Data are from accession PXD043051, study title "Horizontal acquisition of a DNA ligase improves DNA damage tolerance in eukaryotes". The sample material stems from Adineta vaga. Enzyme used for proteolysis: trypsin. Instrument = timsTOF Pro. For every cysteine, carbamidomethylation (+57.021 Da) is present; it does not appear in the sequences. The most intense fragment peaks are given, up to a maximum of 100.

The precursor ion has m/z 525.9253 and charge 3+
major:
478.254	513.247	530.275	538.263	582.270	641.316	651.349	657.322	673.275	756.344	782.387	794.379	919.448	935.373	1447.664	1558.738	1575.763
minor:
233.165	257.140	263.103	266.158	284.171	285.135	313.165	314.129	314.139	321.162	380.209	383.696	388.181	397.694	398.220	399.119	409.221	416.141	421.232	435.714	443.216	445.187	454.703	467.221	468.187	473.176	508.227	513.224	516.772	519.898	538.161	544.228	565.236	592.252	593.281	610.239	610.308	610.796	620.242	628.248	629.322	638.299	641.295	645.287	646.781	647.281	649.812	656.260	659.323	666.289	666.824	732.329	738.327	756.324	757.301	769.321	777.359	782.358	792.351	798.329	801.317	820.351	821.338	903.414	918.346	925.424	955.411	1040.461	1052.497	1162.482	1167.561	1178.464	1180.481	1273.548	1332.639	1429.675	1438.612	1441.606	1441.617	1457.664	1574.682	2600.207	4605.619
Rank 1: KDNGELHMIEAYR (prob. 99%)
Modified residues: none | Formula: C67H106N20O22S | Precursor error: +1.9 ppm | Share of listed intensity explained: 39% | Cleavages seen: 8 of 12 | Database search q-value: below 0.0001 | Order taken from the database: N3-E5, A11-R13
Labelled peaks:
mz,ion
397.694,b7++
409.221,y3
416.141,int(DNGE)
454.703,b8-NH3++
516.772,y8++
538.263,y4
610.796,b11-H2O++
651.349,y5
657.322,b6
666.824,y11++
777.359,b7-NH3
782.387,y6
794.379,b7
919.448,y7
925.424,b8
1167.561,b10
1332.639,y11
1429.675,y12-H2O
1447.664,y12
1575.763,p